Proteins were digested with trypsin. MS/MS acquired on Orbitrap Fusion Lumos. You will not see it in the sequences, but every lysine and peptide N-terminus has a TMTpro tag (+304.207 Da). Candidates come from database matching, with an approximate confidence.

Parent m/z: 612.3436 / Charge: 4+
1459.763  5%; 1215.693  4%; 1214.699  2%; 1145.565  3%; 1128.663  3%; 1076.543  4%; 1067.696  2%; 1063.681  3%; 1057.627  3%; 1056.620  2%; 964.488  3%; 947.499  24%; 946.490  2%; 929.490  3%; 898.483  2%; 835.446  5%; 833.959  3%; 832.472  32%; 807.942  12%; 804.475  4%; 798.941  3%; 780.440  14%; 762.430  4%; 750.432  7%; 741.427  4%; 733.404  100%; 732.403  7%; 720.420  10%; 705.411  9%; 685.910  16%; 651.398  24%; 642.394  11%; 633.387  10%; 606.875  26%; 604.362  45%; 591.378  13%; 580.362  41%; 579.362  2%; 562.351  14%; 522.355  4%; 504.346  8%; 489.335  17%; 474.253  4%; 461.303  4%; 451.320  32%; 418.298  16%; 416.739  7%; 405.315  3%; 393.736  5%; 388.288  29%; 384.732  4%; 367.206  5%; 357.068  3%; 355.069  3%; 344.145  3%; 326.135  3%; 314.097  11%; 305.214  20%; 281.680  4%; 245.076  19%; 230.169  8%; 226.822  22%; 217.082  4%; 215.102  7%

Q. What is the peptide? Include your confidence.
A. LADEVDESAKEAEK [0.99]

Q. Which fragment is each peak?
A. {"215.10": "internal VD", "217.08": "internal ES", "245.08": "internal DE", "281.68": "y2-H2O++", "305.21": "whole tag", "326.14": "internal DEV-H2O", "344.15": "internal DEV", "418.30": "b1", "451.32": "y1", "489.34": "b2", "504.35": "internal AK", "562.35": "y2-H2O", "580.36": "y2", "591.38": "internal SAK", "604.36": "b3", "606.88": "y5++", "633.39": "y3-H2O", "642.39": "y6++", "651.40": "y3", "685.91": "y7++", "705.41": "a4", "720.42": "internal ESAK", "733.40": "b4", "741.43": "y8-H2O++", "750.43": "y8++", "762.43": "y4-H2O", "780.44": "y4", "798.94": "y9-H2O++", "804.48": "a5", "807.94": "y9++", "832.47": "b5", "833.96": "b10++", "898.48": "b11++", "929.49": "b6-H2O", "947.50": "b6", "1076.54": "b7", "1145.57": "b8-H2O"}

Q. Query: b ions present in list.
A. b1, b2, b3, b4, b5, b6, b7, b10 and b11.

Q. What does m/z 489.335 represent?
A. The signal at m/z 489.335 corresponds to b2, namely the first 2 residues (LA), charge 1+.